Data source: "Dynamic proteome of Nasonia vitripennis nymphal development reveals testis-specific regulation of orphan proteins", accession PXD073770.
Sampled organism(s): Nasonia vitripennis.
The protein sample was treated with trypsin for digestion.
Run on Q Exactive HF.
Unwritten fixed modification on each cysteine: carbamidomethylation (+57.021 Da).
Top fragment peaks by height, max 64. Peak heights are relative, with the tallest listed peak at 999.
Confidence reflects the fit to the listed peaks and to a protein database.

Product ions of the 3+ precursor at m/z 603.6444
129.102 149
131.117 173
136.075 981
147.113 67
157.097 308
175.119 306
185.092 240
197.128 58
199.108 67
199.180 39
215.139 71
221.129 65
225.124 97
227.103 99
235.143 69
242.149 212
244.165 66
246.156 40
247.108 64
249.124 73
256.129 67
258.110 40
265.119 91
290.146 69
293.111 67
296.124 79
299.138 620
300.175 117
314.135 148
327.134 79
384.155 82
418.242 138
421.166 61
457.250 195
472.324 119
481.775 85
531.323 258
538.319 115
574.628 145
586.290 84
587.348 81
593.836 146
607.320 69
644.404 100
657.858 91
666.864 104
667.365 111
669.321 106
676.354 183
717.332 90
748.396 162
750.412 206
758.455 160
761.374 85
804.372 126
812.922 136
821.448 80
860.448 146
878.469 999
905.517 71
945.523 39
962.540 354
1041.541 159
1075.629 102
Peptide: SPEYEQLGFNLLKDR
Assignment confidence: 99%
Alternatives: none close
Theoretical neutral mass: 1807.9105 Da
Precursor error: +0.5 ppm
Backbone bonds with an ion: 12 of 14
Taxon: Nasonia vitripennis
Annotated peaks:
175.12 y1 +R
290.15 y2 +D
418.24 y3 +K
531.32 y4 +L
644.40 y5 +L
758.46 y6 +N
905.52 y7 +F
962.54 y8 +G
481.78 y8^2
1075.63 y9 +L
538.32 y9^2
666.86 y11^2 +EQ
748.40 y12^2 +Y
812.92 y13^2 +E
185.09 b2 +SP
314.14 b3 +E
945.52 y8-NH3
593.84 y10-NH3^2
657.86 y11-H2O^2
296.12 b3-H2O
157.10 a2
199.11 PE-CO internal
227.10 PE internal
242.15 QL internal
258.11 EQ internal
265.12 EY-CO internal
293.11 EY internal
136.08 Y immonium
667.37 y11^2 iso1
Another precursor seems to contribute: KGEEIFGVFSMEPNAR [z=3] - y2 246.16, y4 457.25, y5 586.29, y6 717.33, b8 860.45